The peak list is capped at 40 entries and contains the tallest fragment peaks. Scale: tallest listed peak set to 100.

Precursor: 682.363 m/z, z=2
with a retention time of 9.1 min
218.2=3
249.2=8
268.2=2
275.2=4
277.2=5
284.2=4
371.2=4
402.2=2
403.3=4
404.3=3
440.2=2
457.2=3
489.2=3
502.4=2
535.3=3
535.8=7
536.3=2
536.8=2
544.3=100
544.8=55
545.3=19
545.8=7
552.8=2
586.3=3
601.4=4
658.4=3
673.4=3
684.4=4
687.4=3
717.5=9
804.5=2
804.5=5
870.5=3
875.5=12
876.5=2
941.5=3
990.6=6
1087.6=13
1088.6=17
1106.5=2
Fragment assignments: y2 218.2; a2 249.2; b2 277.2; y3 403.3; b4 489.2; y4 502.4; y10++ 544.3; prec-H2O++ 673.4; y6 717.5; y7 804.5; y8 875.5; y8 13C 876.5; y9 990.6; y10 1087.6
Likeliest peptide: YLPDASSQVK(cam)AK (possible, 60%); YLPDASSQVKAK(cam) (unlikely, 10%)
Positional isomers that this scan does not fully resolve.

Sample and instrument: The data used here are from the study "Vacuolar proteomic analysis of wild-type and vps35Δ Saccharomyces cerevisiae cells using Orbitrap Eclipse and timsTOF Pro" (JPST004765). Source species: Saccharomyces cerevisiae. Enzyme used for proteolysis: trypsin. The fragment scans are low resolution (about ±0.5 m/z).